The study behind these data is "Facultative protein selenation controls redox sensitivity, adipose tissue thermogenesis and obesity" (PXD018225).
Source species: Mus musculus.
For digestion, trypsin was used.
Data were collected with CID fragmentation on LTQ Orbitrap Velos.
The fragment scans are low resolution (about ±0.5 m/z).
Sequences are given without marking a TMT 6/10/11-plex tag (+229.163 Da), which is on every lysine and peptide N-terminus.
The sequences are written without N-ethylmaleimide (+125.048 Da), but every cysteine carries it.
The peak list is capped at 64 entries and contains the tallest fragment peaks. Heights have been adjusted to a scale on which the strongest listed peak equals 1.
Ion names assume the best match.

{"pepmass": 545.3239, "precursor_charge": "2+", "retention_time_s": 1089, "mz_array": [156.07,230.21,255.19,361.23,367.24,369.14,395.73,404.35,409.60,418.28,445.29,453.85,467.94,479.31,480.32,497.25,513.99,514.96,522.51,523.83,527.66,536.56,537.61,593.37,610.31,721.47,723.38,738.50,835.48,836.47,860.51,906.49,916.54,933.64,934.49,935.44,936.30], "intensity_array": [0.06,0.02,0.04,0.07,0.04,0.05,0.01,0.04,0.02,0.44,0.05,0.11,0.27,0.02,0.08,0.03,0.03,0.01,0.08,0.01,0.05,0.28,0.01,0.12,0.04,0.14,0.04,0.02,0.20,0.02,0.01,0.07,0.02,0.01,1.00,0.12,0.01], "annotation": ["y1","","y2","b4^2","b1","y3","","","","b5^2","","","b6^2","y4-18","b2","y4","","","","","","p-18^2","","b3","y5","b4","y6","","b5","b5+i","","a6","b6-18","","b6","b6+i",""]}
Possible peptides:
1. HLLQNVH 99%
Mods: only the fixed ones; Elemental formula: C46[13C]4H81N14[15N]O12; Calculated monoisotopic mass: 1088.6294 Da; Share of listed intensity explained: 86%; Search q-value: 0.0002; From protein: ERO1-like protein alpha (Ero1a, Q8R180); Protein positions: 458-464; Precursor neutral mass: 1088.633 Da